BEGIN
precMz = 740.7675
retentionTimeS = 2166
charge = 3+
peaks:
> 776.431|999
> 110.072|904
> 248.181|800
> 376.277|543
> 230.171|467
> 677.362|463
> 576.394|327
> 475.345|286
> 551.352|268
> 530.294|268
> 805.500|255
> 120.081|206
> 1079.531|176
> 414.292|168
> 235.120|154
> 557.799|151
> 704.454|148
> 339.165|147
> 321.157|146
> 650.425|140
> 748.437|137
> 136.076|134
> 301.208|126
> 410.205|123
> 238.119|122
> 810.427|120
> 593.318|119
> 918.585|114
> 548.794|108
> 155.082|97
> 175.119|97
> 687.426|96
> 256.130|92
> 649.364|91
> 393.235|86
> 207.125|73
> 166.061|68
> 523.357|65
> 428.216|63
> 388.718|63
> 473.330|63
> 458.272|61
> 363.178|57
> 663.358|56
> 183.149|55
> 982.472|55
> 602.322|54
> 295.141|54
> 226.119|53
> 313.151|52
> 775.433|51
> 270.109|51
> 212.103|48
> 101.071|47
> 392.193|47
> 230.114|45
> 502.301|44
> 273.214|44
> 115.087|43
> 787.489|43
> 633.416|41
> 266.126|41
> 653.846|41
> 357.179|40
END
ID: (tmt)-YHFVPGTTAVLTQTVK(tmt)
Probability correct: 99%
Also possible: none in contention
Modifications: a TMT 6/10/11-plex tag on the N-terminus and a TMT 6/10/11-plex tag on K16
Monoisotopic mass: 2219.2720 Da
Intensity explained: 64%
Cleavages seen: 11 of 15
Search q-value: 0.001
Source protein: Proteasome subunit beta type-10 (PSMB10, P40306)
Protein positions: 241-256
Species: Homo sapiens
Fragment ions: immonium Q = 101.071, immonium H = 110.072, immonium F = 120.081, immonium Y = 136.076, int. PG = 155.082, int. TQ-H2O = 212.103, int. TQ = 230.114, whole tag = 230.171, int. PGT-H2O = 238.119, int. PGT = 256.130, int. PGTT = 357.179, y1 = 376.277, b4^2+ = 388.718, b1 = 393.235, int. PGTTA = 428.216, y2 = 475.345, a2 = 502.301, b2 = 530.294, b8-H2O^2+ = 557.799, y3 = 576.394, b9-H2O^2+ = 593.318, b9^2+ = 602.322, a3 = 649.364, b3 = 677.362, y4-NH3 = 687.426, y4 = 704.454, a4 = 748.437, b4 = 776.431, y5-H2O = 787.489, y5 = 805.500, y6 = 918.585

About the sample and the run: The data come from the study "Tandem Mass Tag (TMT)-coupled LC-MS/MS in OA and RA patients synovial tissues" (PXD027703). Derived from Homo sapiens. Conditions of this sample: run type: fraction series; material: synovial tissue; mixed groups: rheumatoid arthritis pools and osteoarthritis pools; extract: high pH reversed-phase peptide fraction. The digestion used trypsin. Fragmentation was carried out by HCD, with Q Exactive as the instrument.